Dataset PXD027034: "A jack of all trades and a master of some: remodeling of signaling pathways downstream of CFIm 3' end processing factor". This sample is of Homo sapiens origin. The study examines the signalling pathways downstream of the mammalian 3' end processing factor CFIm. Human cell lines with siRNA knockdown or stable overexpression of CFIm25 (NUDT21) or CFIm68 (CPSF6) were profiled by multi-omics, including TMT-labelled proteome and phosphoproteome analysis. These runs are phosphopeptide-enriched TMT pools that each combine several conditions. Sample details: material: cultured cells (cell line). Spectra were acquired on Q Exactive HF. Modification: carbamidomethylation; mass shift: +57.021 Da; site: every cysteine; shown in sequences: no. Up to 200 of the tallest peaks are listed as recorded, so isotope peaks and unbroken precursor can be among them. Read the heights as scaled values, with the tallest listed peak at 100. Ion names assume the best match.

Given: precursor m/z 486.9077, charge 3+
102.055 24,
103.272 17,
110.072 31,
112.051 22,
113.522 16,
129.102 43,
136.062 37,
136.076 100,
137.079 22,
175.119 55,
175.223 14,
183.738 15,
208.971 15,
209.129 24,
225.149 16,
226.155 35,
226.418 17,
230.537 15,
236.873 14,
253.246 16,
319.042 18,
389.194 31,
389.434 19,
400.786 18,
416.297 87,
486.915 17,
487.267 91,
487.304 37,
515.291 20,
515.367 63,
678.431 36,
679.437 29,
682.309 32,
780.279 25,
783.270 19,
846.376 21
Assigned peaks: no ion series assigned
Likeliest peptide: no reliable match